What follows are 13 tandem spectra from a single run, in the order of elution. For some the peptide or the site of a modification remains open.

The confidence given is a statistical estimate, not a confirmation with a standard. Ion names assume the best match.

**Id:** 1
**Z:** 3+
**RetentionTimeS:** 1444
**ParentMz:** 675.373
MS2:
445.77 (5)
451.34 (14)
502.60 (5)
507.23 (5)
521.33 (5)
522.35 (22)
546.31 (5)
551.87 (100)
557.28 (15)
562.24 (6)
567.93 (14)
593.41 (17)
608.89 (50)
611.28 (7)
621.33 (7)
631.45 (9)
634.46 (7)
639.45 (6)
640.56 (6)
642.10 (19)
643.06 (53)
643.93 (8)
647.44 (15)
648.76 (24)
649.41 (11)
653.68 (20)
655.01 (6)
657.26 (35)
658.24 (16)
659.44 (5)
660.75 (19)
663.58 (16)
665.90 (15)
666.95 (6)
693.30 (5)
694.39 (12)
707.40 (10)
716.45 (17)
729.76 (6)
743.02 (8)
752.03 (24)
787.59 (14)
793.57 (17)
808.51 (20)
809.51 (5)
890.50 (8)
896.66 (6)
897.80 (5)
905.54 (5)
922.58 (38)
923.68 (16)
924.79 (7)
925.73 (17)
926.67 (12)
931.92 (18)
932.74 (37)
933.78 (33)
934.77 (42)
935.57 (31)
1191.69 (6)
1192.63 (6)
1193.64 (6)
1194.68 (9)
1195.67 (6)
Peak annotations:
| m/z | ion |
|---|---|
| 451.34 | y1 |
| 522.35 | y2 |
| 593.41 | y3 |
| 694.39 | y4 |
| 808.51 | y5 |
| 922.58 | y6 |
| 567.93 | y8^2+ |
| 611.28 | y9^2+ |
| 655.01 | y10^2+ |
| 716.45 | b4 |
| 890.50 | b6 |
| 445.77 | b6^2+ |
| 551.87 | b8^2+ |
| 608.89 | b9^2+ |
| 665.90 | b10^2+ |
| 752.03 | b12^2+ |
| 787.59 | b13^2+ |
| 905.54 | y6-17 |
| 707.40 | b11-18^2+ |
| 743.02 | b12-18^2+ |
| 809.51 | y5 isotope |
| 923.68 | y6 isotope |
Likeliest peptide: (+304.21)-RPSASSPN(+0.98)NNTAAK(+304.21) - 0.90; (+304.21)-RPSASSPNN(+0.98)NTAAK(+304.21) - 0.05
Same sequence; the site is what is uncertain.
Molecular formula: C72[13C]14H144N22[15N]4O29; Theoretical neutral mass: 2023.0944 Da; Protein: Lysine-specific demethylase PHF2 (PHF2, O75151); Position in protein: 1054-1067; Neutral mass: 2023.097 Da; Order not fixed by the main ion series: R1-A4, P7-N8

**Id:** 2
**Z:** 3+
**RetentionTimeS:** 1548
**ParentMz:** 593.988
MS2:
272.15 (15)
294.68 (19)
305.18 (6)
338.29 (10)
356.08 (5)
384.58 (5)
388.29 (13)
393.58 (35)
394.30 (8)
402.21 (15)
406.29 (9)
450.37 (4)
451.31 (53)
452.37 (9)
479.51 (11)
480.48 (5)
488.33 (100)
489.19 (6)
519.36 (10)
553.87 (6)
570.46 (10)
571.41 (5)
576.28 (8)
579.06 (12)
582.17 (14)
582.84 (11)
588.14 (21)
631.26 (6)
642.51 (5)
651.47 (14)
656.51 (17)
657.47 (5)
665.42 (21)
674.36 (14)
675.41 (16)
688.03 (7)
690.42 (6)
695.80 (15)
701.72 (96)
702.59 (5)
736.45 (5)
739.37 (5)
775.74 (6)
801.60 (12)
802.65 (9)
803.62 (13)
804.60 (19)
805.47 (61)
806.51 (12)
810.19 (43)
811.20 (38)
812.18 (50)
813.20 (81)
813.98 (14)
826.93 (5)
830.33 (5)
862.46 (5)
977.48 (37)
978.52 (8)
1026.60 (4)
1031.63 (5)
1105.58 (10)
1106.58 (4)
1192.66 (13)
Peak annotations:
| m/z | ion |
|---|---|
| 451.31 | y1 |
| 294.68 | y2^2+ |
| 675.41 | y3 |
| 338.29 | y3^2+ |
| 488.33 | y6^2+ |
| 631.26 | y9^2+ |
| 688.03 | y10^2+ |
| 406.29 | b1 |
| 519.36 | b2 |
| 576.28 | b3 |
| 690.42 | b4 |
| 805.47 | b5 |
| 862.46 | b6 |
| 977.48 | b7 |
| 1105.58 | b8 |
| 1192.66 | b9 |
| 665.42 | b10^2+ |
| 394.30 | b5-18^2+ |
| 656.51 | b10-18^2+ |
| 402.21 | y4^2+ or y8^3+ |
| 452.37 | y1 isotope |
| 806.51 | b5 isotope |
| 978.52 | b7 isotope |
| 1106.58 | b8 isotope |
Likeliest peptide: (+304.21)-TIGNN(+0.98)GDQSHK(+304.21) - 0.98
Molecular formula: C62[13C]14H124N18[15N]4O26; Theoretical neutral mass: 1778.9408 Da; Protein: Dehydrogenase/reductase SDR family member 7 (DHRS7, Q9Y394); Position in protein: 253-263; Neutral mass: 1778.942 Da; Order not fixed by the main ion series: none

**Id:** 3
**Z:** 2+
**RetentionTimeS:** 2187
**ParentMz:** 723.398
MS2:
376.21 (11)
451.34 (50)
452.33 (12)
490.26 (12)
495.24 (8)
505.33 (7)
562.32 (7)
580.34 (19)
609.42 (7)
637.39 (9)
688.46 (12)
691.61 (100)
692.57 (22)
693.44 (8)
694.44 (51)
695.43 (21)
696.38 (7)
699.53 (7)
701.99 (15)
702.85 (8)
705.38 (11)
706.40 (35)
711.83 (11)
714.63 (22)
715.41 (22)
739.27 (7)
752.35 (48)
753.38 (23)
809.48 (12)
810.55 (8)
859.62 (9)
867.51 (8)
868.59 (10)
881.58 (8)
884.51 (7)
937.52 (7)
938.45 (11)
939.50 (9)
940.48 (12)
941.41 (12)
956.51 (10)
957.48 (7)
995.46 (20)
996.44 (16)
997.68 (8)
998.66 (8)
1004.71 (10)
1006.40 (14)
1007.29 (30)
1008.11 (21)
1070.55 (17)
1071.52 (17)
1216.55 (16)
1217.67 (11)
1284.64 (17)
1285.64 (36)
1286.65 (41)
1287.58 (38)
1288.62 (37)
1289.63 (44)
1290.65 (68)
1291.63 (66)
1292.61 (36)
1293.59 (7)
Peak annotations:
| m/z | ion |
|---|---|
| 451.34 | y1 |
| 580.34 | y2 |
| 694.44 | y3 |
| 809.48 | y4 |
| 956.51 | y5 |
| 1070.55 | y6 |
| 376.21 | b1 |
| 490.26 | b2 |
| 637.39 | b3 |
| 752.35 | b4 |
| 995.46 | b6 |
| 562.32 | y2-18 |
| 938.45 | y5-18 |
| 609.42 | a3 |
| 714.63 | p-18^2+ |
| 452.33 | y1 isotope |
| 695.43 | y3 isotope |
| 753.38 | b4 isotope |
| 957.48 | y5 isotope |
Likeliest peptide: (+304.21)-ANFN(+0.98)NEK(+304.21) - 0.95
Molecular formula: C51[13C]14H102N12[15N]4O20; Theoretical neutral mass: 1444.7807 Da; Protein: Acylphosphatase-1 (ACYP1, P07311); Position in protein: 79-85; Neutral mass: 1444.781 Da; Order not fixed by the main ion series: none

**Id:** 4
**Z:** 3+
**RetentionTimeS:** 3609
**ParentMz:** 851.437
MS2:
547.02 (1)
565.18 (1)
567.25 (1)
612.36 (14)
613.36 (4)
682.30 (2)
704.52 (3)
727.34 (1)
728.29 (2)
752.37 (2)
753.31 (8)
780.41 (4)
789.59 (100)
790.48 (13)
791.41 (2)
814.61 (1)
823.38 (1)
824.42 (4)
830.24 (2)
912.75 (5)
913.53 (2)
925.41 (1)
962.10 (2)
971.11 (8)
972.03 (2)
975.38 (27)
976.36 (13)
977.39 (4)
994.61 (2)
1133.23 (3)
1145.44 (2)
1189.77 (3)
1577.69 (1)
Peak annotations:
| m/z | ion |
|---|---|
| 612.36 | y5 |
| 975.38 | y8 |
| 704.52 | y9^2+ |
| 925.41 | b6 |
| 1145.44 | b8 |
| 1577.69 | b9 |
| 789.59 | b9^2+ |
| 971.11 | b12^2+ |
| 1133.23 | b15^2+ |
| 1189.77 | b16^2+ |
| 780.41 | b9-18^2+ |
| 613.36 | y5 isotope |
| 976.36 | y8 isotope |
Likeliest peptide: (+304.21)-FATDGEGYK(+304.21)PC(+47.98)DPQVIR - 0.40
Neutral mass: 2551.289 Da

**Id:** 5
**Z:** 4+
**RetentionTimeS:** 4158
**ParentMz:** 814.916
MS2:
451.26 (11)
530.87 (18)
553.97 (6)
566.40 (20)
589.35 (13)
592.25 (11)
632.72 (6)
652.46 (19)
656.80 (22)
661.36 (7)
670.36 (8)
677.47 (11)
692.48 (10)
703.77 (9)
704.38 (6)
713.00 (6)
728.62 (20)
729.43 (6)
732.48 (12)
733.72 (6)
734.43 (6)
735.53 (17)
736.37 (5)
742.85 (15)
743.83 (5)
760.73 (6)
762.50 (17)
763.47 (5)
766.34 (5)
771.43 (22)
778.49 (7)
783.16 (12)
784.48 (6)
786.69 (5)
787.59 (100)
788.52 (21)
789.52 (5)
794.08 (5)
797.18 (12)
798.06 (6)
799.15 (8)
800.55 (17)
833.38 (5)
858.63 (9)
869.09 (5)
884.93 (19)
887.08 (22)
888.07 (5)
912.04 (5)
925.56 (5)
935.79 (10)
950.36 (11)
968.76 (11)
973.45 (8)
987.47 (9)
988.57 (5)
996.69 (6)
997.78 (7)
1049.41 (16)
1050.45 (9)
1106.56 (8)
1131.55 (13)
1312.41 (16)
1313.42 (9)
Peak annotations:
| m/z | ion |
|---|---|
| 451.26 | y1 |
| 858.63 | y13^2+ |
| 887.08 | y14^2+ |
| 968.76 | y15^2+ |
| 734.43 | b4 |
| 950.36 | b6 |
| 1049.41 | b7 |
| 1106.56 | b8 |
| 771.43 | b13^2+ |
| 762.50 | b13-18^2+ |
| 1050.45 | b7 isotope |
Likeliest peptide: (+304.21)-AENN(+0.98)SEVGASGYGVPGPTWDRGAN(+0.98)LK(+304.21) - 0.40; (+304.21)-AEN(+0.98)NSEVGASGYGVPGPTWDRGAN(+0.98)LK(+304.21) - 0.35; (+304.21)-AEN(+0.98)NSEVGASGYGVPGPTWDR(+0.98)GANLK(+304.21) - 0.05; (+304.21)-AENN(+0.98)SEVGASGYGVPGPTWDR(+0.98)GANLK(+304.21) - 0.05
Same sequence; the site is what is uncertain.
Protein: ATP-dependent RNA helicase A (DHX9, Q08211); Position in protein: 121-146; Neutral mass: 3255.635 Da

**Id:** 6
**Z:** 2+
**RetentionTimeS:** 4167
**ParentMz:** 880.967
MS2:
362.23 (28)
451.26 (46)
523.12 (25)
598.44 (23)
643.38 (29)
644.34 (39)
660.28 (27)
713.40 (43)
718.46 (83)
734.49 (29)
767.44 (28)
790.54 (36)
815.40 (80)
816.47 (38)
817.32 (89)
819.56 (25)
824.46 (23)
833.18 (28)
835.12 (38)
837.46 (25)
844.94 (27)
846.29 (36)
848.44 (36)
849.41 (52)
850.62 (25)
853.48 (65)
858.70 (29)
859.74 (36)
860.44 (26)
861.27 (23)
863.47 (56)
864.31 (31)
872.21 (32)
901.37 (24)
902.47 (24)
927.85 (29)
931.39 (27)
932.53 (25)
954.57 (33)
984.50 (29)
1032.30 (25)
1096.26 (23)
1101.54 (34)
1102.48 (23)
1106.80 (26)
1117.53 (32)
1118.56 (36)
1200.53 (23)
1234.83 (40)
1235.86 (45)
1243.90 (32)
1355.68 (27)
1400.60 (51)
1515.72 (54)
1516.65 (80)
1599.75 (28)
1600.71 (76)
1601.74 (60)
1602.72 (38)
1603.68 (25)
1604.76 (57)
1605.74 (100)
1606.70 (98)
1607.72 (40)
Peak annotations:
| m/z | ion |
|---|---|
| 660.28 | y6 |
| 860.44 | y8 |
| 931.39 | y9 |
| 1117.53 | y10 |
| 362.23 | b1 |
| 644.34 | b5 |
| 901.37 | b7 |
| 1101.54 | b9 |
| 1200.53 | b10 |
| 1400.60 | b12 |
| 1515.72 | b13 |
| 872.21 | p-18^2+ |
| 1102.48 | b9 isotope |
Likeliest peptide: (+304.21)-GPGGAWAAEVISN(+0.98)AR - 0.80
Neutral mass: 1759.919 Da

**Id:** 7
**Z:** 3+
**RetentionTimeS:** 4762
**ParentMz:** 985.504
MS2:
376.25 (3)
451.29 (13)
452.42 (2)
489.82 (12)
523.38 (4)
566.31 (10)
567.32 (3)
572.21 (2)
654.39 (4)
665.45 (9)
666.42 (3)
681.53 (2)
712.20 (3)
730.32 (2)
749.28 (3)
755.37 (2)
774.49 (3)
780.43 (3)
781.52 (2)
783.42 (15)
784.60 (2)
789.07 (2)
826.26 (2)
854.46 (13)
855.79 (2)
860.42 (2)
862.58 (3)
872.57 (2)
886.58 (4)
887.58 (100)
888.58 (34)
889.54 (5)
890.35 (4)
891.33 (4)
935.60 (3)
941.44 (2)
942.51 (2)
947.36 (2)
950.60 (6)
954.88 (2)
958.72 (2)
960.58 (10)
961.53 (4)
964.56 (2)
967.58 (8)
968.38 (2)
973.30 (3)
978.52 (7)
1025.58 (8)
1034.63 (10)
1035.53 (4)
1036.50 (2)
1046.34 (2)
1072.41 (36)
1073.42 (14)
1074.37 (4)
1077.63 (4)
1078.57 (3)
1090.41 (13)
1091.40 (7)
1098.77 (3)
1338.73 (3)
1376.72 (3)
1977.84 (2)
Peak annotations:
| m/z | ion |
|---|---|
| 451.29 | y1 |
| 566.31 | y2 |
| 665.45 | y3 |
| 780.43 | y4 |
| 978.52 | y6 |
| 489.82 | y6^2+ |
| 1077.63 | y7 |
| 1338.73 | y9 |
| 1034.63 | y16^2+ |
| 376.25 | b1 |
| 774.49 | b5 |
| 887.58 | b6 |
| 960.58 | y6-18 |
| 1025.58 | y16-18^2+ |
| 452.42 | y1 isotope |
| 567.32 | y2 isotope |
| 666.42 | y3 isotope |
| 888.58 | b6 isotope |
| 1078.57 | y7 isotope |
Likeliest peptide: (+304.21)-AIVDALPPPC(+47.98)ESAC(+57.02)TVPTDVDK(+304.21) - 0.75
Neutral mass: 2953.490 Da

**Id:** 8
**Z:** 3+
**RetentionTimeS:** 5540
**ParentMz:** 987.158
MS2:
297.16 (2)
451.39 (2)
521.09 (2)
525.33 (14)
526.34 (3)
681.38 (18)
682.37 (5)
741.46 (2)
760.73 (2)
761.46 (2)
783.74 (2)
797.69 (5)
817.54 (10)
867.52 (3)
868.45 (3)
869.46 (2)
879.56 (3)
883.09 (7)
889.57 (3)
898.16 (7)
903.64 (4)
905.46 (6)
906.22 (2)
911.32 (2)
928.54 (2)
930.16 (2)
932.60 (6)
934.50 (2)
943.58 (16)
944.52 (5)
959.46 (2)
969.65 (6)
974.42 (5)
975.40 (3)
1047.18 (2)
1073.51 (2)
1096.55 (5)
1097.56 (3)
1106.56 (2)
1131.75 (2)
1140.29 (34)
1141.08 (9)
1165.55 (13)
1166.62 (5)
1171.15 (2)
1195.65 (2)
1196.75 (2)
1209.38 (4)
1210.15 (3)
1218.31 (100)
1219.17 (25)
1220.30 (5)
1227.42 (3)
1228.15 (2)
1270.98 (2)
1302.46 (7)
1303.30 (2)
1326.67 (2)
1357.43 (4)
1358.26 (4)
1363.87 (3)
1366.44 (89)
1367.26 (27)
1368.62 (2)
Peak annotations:
| m/z | ion |
|---|---|
| 525.33 | y5 |
| 681.38 | y6 |
| 867.52 | y7 |
| 1096.55 | y9 |
| 1195.65 | y10 |
| 1326.67 | y11 |
| 898.16 | y15^2+ |
| 1165.55 | b8 |
| 817.54 | b12^2+ |
| 883.09 | b13^2+ |
| 932.60 | b14^2+ |
| 1140.29 | b17^2+ |
| 1218.31 | b18^2+ |
| 1302.46 | b20^2+ |
| 1366.44 | b21^2+ |
| 526.34 | y5 isotope |
| 682.37 | y6 isotope |
| 1097.56 | y9 isotope |
| 1166.62 | b8 isotope |
| 1196.75 | y10 isotope |
Likeliest peptide: (+304.21)-LNFNGEGEPEELMVDNWRPAQPL - 0.90
Molecular formula: C125[13C]7H200N32[15N]2O41S; Theoretical neutral mass: 2958.4506 Da; Protein: Carbonic anhydrase 2 (CA2, P00918); Position in protein: 228-250; Neutral mass: 2958.452 Da; Order not fixed by the main ion series: L1-E8, P9-L12, D15-N16, P19-A20, P22-L23

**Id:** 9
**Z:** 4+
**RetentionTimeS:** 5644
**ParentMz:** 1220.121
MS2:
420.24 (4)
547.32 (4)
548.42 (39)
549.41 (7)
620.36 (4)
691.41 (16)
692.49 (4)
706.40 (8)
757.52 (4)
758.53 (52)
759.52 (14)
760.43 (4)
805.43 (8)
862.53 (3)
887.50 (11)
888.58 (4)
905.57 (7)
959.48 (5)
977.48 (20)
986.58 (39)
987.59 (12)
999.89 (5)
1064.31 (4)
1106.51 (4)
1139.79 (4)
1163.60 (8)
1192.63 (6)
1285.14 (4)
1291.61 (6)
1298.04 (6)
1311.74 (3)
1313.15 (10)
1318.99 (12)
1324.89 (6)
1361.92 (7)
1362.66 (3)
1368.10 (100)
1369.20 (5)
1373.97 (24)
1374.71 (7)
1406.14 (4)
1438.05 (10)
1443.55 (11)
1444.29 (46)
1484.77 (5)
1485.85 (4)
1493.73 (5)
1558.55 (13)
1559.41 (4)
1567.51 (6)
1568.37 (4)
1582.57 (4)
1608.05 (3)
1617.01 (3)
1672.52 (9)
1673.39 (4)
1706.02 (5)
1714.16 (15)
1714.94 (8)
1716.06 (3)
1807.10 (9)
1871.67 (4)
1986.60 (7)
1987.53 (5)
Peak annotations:
| m/z | ion |
|---|---|
| 548.42 | y2 |
| 758.53 | y4 |
| 905.57 | y5 |
| 1064.31 | y13^2+ |
| 1373.97 | y18^2+ |
| 1582.57 | y22^2+ |
| 420.24 | b1 |
| 620.36 | b3 |
| 691.41 | b4 |
| 887.50 | b6 |
| 986.58 | b7 |
| 1311.74 | b10 |
| 1485.85 | b12 |
| 1139.79 | b19^2+ |
| 1714.16 | b26^2+ |
| 1807.10 | b28^2+ |
| 1871.67 | b29^2+ |
| 977.48 | y20-18^3+ or y20-17^3+ |
| 549.41 | y2 isotope |
| 692.49 | b4 isotope |
| 759.52 | y4 isotope |
| 987.59 | b7 isotope |
Likeliest peptide: (+304.21)-DTVAPVVPDLSSDIDTSNFDDLEEDK(+304.21)GEEETFPIPK(+304.21) with an M+1 precursor - 0.85
Molecular formula: C196[13C]21H338N42[15N]6O77; Theoretical neutral mass: 4875.4535 Da; Protein: Rho-associated protein kinase 1 (ROCK1, Q13464); Position in protein: 350-385; Neutral mass: 4876.455 Da (M+1 peak); Order not fixed by the main ion series: T2-V3, P5-V6, P8-L10, D13-I14, D15-N18, D20-E23, E24-K26, G27-E28, E30-T31, P33-I34, P35-K36

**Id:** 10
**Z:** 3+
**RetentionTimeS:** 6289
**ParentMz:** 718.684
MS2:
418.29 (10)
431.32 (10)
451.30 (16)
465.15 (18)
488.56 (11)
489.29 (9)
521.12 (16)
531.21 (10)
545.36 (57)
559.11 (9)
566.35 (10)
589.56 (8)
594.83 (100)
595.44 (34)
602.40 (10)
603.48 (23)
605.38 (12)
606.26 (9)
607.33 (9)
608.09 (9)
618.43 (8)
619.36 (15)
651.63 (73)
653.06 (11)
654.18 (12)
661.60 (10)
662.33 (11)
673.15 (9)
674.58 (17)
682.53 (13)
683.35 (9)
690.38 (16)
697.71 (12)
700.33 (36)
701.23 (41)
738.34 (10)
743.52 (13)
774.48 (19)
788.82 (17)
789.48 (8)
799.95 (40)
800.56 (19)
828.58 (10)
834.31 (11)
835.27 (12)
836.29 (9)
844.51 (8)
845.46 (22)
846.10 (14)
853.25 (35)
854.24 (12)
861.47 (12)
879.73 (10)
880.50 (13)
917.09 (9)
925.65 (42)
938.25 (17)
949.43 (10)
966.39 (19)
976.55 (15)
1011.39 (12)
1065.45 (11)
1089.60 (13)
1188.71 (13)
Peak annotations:
| m/z | ion |
|---|---|
| 465.15 | y4 |
| 738.34 | y6 |
| 853.25 | y7 |
| 966.39 | y8 |
| 1065.45 | y9 |
| 418.29 | b1 |
| 861.47 | b6 |
| 976.55 | b7 |
| 1089.60 | b8 |
| 545.36 | b8^2+ |
| 1188.71 | b9 |
| 594.83 | b9^2+ |
| 651.63 | b10^2+ |
| 845.46 | b13^2+ |
| 925.65 | b14^2+ |
| 835.27 | y7-18 |
| 854.24 | y7 isotope |
Likeliest peptide: (+304.21)-ISAEGVDIVLDC(+57.02)LC(+57.02)GDN - 0.90
Molecular formula: C83[13C]7H149N21[15N]2O33S2; Theoretical neutral mass: 2153.0305 Da; Protein: Synaptic vesicle membrane protein VAT-1 homolog-like (VAT1L, Q9HCJ6); Position in protein: 242-258; Neutral mass: 2153.030 Da; Order not fixed by the main ion series: S2-V6, C12-L13, G15-N17

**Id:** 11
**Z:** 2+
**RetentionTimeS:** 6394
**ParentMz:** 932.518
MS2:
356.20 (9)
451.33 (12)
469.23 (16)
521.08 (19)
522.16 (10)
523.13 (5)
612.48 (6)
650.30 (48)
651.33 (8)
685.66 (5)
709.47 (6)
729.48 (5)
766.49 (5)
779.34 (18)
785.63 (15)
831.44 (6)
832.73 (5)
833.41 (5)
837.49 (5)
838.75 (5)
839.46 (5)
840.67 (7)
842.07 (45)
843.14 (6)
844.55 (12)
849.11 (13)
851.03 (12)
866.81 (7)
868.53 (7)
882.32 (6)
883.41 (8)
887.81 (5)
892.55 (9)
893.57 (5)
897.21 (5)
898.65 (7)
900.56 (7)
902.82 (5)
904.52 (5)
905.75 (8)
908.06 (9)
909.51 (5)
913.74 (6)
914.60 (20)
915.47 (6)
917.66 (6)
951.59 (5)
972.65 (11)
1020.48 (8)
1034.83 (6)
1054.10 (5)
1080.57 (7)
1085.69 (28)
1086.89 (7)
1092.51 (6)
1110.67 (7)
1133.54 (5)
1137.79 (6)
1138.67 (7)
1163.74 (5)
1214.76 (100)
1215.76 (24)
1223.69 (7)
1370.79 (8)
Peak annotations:
| m/z | ion |
|---|---|
| 650.30 | y5 |
| 779.34 | y6 |
| 892.55 | y7 |
| 1020.48 | y8 |
| 1133.54 | y9 |
| 844.55 | b5 |
| 972.65 | b6 |
| 1085.69 | b7 |
| 1214.76 | b8 |
| 651.33 | y5 isotope |
| 893.57 | y7 isotope |
| 1086.89 | b7 isotope |
| 1215.76 | b8 isotope |
Likeliest peptide: (+304.21)-ALLELQLEPEELY - 0.85
Molecular formula: C80[13C]7H139N15[15N]2O27; Theoretical neutral mass: 1863.0202 Da; Protein: Elongation factor 2 (EEF2, P13639); Position in protein: 163-175; Neutral mass: 1863.021 Da; Order not fixed by the main ion series: A1-E4, P9-Y13

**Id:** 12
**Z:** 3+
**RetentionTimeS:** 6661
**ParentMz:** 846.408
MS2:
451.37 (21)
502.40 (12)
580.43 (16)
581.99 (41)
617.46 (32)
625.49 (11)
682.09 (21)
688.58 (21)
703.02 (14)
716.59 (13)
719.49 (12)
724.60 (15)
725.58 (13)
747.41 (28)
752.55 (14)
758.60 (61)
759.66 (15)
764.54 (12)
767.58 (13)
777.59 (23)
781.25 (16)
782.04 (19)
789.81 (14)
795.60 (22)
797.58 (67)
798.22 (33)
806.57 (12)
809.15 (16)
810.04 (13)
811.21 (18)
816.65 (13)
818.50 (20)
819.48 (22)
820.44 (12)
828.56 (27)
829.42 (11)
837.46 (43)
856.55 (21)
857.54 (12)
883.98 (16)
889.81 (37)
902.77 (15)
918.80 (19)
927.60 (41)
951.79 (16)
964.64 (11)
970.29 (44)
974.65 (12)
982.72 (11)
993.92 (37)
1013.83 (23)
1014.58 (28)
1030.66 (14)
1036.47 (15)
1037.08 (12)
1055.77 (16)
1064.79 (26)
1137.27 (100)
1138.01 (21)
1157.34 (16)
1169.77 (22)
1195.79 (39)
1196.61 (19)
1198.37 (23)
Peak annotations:
| m/z | ion |
|---|---|
| 837.46 | b5 |
| 581.99 | b8^2+ |
| 617.46 | b9^2+ |
| 682.09 | b10^2+ |
| 1064.79 | b16^2+ |
| 1195.79 | b18^2+ |
| 819.48 | b5-18 |
| 1137.27 | b17-18^2+ |
| 820.44 | b5-18 isotope |
Likeliest peptide: (+304.21)-GNFTLPEVAEC(+57.02)FDEITYVE - 0.60
Neutral mass: 2536.202 Da

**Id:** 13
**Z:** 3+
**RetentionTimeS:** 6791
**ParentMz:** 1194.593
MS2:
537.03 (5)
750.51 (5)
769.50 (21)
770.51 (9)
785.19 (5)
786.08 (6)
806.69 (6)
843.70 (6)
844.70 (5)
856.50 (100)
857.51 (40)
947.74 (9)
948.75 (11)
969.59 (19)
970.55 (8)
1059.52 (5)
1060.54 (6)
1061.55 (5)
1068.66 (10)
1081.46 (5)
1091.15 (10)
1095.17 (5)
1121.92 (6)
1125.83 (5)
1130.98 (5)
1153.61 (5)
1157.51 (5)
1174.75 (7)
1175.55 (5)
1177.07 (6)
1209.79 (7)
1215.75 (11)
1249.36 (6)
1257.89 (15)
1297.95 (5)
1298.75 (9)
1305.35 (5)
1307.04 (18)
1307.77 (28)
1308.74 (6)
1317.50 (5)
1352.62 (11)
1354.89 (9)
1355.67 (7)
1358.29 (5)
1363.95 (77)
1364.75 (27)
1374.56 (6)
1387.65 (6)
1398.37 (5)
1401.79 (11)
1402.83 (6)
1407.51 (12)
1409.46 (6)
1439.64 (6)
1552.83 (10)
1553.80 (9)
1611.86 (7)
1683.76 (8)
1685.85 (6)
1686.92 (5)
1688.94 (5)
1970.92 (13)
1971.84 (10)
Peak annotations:
| m/z | ion |
|---|---|
| 769.50 | y7 |
| 856.50 | y8 |
| 969.59 | y9 |
| 1068.66 | y10 |
| 1215.75 | y11 |
| 1401.79 | y13 |
| 1611.86 | y15 |
| 806.69 | y15^2+ |
| 1060.54 | b8 |
| 1352.62 | b10 |
| 1439.64 | b11 |
| 1552.83 | b12 |
| 1683.76 | b13 |
| 1970.92 | b16 |
| 1091.15 | b18^2+ |
| 1257.89 | b21^2+ |
| 1307.04 | b22^2+ |
| 1363.95 | b23^2+ |
| 1407.51 | b24^2+ |
| 1354.89 | b23-18^2+ |
| 1398.37 | b24-18^2+ |
| 770.51 | y7 isotope |
| 857.51 | y8 isotope |
| 970.55 | y9 isotope |
| 1061.55 | b8 isotope |
| 1402.83 | y13 isotope |
| 1553.80 | b12 isotope |
| 1971.84 | b16 isotope |
Likeliest peptide: (+304.21)-DSGPN(+0.98)GQVEYSIMDGDPLGEFVISPVEGVLR - 0.75
Neutral mass: 3580.757 Da

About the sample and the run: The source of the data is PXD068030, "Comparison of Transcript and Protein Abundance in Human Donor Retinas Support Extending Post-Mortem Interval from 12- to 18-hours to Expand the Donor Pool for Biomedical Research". The material is from Homo sapiens. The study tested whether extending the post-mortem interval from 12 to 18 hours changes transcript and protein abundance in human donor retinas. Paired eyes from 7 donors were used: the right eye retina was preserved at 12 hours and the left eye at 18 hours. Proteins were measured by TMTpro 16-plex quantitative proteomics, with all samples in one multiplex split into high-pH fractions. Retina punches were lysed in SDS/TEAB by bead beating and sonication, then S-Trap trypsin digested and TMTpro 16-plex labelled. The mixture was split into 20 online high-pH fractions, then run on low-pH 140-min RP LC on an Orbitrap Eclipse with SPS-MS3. Conditions of this sample: material: retina (macular punch inferior to fovea); mixed in multiplex: post-mortem interval 12 h and 18 h, 7 donors; fraction: high pH fraction 22% acetonitrile. The enzyme used for digestion was trypsin. Fragment spectra were generated by CID and measured on Orbitrap Eclipse. MS2 resolution: low (0.5 m/z tolerance).